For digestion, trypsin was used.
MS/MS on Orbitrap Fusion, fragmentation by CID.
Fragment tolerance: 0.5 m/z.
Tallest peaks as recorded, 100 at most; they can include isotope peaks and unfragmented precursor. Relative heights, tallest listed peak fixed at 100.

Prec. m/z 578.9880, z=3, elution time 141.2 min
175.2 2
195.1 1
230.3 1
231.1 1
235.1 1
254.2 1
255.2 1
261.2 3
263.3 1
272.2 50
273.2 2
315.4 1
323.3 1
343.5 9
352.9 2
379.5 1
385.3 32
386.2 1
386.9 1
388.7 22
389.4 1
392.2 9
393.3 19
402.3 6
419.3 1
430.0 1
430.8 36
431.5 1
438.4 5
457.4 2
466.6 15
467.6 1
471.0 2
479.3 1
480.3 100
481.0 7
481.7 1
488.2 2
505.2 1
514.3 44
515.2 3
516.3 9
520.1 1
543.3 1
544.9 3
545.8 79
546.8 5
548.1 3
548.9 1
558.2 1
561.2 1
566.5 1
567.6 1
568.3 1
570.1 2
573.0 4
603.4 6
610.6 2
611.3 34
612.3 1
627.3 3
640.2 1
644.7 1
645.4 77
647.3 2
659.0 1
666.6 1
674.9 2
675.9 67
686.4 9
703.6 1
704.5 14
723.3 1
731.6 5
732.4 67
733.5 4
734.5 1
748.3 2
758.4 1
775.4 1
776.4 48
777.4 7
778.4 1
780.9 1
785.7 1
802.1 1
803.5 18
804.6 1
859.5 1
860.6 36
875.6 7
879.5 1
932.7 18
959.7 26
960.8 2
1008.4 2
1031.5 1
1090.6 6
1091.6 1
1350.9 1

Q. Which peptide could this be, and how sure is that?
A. [+229.1629]-IPYTVGVMMELPR
Reliability: 99%

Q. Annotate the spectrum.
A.
272.2	y2
343.5	b1
352.9	b4(2+)
385.3	y3
386.2	y3+i
388.7	y6(2+)
402.3	b5(2+)
430.8	b6(2+)
438.4	y7(2+)
466.6	y8(2+)
480.3	b7(2+)
514.3	y4
515.2	y4+i
516.3	y9(2+)
545.8	b8(2+)
603.4	b3
611.3	b9(2+)
627.3	y5-H2O
645.4	y5
675.9	b10(2+)
686.4	b4-H2O
704.5	b4
732.4	b11(2+)
776.4	y6
777.4	y6+i
803.5	b5
804.6	b5+i
860.6	b6
875.6	y7
932.7	y8
959.7	b7
960.8	b7+i
1090.6	b8
1091.6	b8+i

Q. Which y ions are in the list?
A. y2, y3, y4, y5, y6, y7, y8 and y9.